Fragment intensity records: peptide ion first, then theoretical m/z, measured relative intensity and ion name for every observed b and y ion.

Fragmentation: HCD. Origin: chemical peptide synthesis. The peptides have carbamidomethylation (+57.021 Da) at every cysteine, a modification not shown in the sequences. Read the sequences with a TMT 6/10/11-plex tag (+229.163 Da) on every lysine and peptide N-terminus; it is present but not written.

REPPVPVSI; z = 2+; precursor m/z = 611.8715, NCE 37
132.102 6 y1
219.134 28 y2
318.202 2 y3
355.213 22 b4(2+)
386.271 17 b1
404.748 50 b5(2+)
415.255 25 y4
453.274 93 b6(2+)
502.808 43 b7(2+)
514.324 1 y5
515.314 23 b2
546.324 23 b8(2+)
611.376 15 y6
612.367 100 b3
708.429 15 y7
709.419 8 b4
808.488 45 b5
1004.609 6 b7
1091.641 1 b8

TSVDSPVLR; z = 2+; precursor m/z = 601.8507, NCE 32
175.119 33 y1
288.203 2 y2
331.218 10 b1
418.250 6 b2
484.324 5 y4
517.318 5 b3
571.356 100 y5
632.345 89 b4
686.383 5 y6
719.377 21 b5
785.452 3 y7
816.430 2 b6
872.484 13 y8
915.498 26 b7
1028.583 13 b8

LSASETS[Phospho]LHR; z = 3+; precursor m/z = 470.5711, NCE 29
175.119 42 y1
213.135 6 y3(2+)
312.178 30 y2
343.254 11 b1
347.158 4 y5(2+)
425.262 12 y3
430.286 40 b2
501.323 100 b3
588.355 85 b4
592.260 8 y4
693.308 4 y5
717.398 52 b5